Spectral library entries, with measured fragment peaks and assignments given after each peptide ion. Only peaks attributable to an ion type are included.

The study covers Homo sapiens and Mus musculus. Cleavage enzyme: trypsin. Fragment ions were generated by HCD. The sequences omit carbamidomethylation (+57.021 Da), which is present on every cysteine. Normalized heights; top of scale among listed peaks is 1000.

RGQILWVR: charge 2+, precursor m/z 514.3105
(157.109, 114) = y1-H2O
(158.092, 82) = y1-NH3
(159.091, 223) = Imm-W
(175.119, 684) = y1
(257.161, 121) = y2-NH3
(455.271, 73) = b4
(505.798, 1000) = parent-NH3^2
(551.329, 68) = b5-NH3
(568.357, 275) = b5
(573.344, 93) = y4
(686.434, 69) = y5
(726.444, 81) = a6
(737.408, 68) = b6-NH3
(754.436, 342) = b6
(814.488, 86) = y6
(825.510, 257) = a7
(853.506, 279) = b7
(871.513, 358) = y7
Match confidence: 99%

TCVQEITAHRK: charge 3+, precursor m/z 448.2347
(129.102, 220) = y1-H2O
(133.043, 109) = Imm-C(cam)
(147.113, 171) = y1
(187.144, 253) = internal IT-CO
(215.139, 158) = internal IT
(228.134, 358) = internal VQ
(232.111, 299) = internal CV-CO
(234.090, 187) = a2
(258.110, 148) = internal QE
(260.108, 152) = internal CV
(262.085, 469) = b2
(303.214, 100) = y2
(357.176, 205) = internal VQE
(418.732, 119) = y7-H2O^2
(440.275, 169) = y3
(482.770, 311) = y8-H2O^2
(483.263, 707) = y8-NH3^2
(491.776, 333) = y8^2
(511.308, 270) = y4
(541.312, 562) = y9^2
(612.359, 1000) = y5
(618.256, 109) = b5
(621.323, 320) = y10^2
(725.438, 381) = y6
(854.479, 617) = y7
(965.520, 194) = y8-NH3
(982.544, 246) = y8
Match confidence: 99%

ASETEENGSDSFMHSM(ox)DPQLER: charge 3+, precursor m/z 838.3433
(131.082, 114) = a2
(141.066, 135) = b2-H2O
(159.076, 215) = b2
(175.119, 126) = y1
(199.071, 90) = internal SE-H2O
(203.102, 89) = internal ET-CO
(213.087, 117) = internal DP
(217.081, 82) = internal SE
(231.097, 237) = internal ET
(270.107, 285) = b3-H2O
(371.156, 93) = b4-H2O
(500.196, 109) = b5-H2O
(642.357, 1000) = y5
(647.250, 76) = b6
(747.333, 155) = y12^2
(804.844, 213) = y13^2
(848.357, 172) = y14^2
(867.862, 80) = y15-H2O^2
(876.868, 465) = y15^2
(925.387, 98) = y16-NH3^2
(933.890, 399) = y16^2
(989.397, 190) = y17-H2O^2
(991.452, 255) = y8
(998.412, 333) = y17^2
(1030.939, 89) = y18-CH4SO^2
(1053.933, 102) = y18-H2O^2
(1054.421, 141) = y18-NH3^2
(1062.941, 181) = y18^2
(1064.514, 104) = y9-CH4SO
(1081.460, 90) = y19-CH4SO^2
(1104.953, 118) = y19-NH3^2
(1113.464, 292) = y19^2
(1128.499, 199) = y9
(1259.548, 90) = y10
Match confidence: 99%